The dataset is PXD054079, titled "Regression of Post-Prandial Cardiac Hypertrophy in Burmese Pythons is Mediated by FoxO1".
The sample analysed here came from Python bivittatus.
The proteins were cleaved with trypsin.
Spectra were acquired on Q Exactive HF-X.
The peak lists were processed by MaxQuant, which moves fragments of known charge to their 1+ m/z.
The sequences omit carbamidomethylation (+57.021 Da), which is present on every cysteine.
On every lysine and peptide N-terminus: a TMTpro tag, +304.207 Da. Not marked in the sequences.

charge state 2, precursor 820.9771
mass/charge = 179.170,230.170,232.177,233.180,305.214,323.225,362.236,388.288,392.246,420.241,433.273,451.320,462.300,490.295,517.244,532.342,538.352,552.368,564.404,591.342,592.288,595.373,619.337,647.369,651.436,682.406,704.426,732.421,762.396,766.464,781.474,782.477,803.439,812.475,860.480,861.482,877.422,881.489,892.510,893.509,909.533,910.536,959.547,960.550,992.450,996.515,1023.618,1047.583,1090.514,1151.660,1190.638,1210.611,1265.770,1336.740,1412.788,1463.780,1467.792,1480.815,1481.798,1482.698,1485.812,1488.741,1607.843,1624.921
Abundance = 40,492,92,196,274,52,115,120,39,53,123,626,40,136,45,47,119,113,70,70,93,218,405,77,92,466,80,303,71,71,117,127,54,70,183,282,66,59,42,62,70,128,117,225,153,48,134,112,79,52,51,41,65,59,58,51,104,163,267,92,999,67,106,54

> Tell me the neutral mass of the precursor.
Mass (neutral) 1639.940 Da, computed as (m/z − 1.00728) × 2.

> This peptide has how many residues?
It has 10 residues.

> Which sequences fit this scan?
GQEIQVSGSK
Assignment confidence: confident, 99%

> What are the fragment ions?
m/z 451.320: y1
m/z 538.352: y2
m/z 595.373: y3
m/z 682.406: y4
m/z 781.474: y5
m/z 909.533: y6
m/z 1151.660: y8
m/z 362.236: b1
m/z 490.295: b2
m/z 619.337: b3
m/z 732.421: b4
m/z 860.480: b5
m/z 959.547: b6
m/z 1190.638: b9
m/z 892.510: y6-NH3
m/z 462.300: a2
m/z 591.342: a3
m/z 704.426: a4
m/z 305.214: whole tag